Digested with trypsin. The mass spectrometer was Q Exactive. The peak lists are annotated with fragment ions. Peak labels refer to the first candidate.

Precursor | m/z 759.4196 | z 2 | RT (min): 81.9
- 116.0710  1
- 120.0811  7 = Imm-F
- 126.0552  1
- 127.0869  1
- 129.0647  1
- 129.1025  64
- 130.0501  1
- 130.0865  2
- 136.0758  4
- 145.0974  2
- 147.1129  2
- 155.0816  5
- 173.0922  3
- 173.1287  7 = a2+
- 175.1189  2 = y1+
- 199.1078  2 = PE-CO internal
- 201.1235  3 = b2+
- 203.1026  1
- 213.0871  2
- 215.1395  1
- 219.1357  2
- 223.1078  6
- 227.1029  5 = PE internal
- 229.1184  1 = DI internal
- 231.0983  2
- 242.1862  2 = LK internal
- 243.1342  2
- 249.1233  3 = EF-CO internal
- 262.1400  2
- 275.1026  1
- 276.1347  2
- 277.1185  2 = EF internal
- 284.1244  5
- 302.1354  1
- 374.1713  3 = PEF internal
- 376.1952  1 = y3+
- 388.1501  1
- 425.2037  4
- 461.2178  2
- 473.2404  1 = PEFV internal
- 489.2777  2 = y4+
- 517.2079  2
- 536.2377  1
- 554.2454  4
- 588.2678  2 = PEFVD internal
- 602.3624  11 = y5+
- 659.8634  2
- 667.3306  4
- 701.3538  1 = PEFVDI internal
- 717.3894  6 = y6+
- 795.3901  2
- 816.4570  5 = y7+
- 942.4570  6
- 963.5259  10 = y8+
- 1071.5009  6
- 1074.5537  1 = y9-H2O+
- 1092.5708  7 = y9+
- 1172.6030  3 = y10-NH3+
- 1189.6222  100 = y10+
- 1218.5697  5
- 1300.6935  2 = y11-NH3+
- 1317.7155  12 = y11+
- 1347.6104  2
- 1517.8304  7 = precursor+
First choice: SLKPEFVDIINSR
P(correct): 99%
Formula: C68H112N18O21
Theoretical neutral mass: 1516.8249 Da
Error: -0.2 ppm
Precursor neutral mass: 1516.825 Da
Specificity: one end was not made by the enzyme
Residues the ladder does not order: S1-L2, N11-S12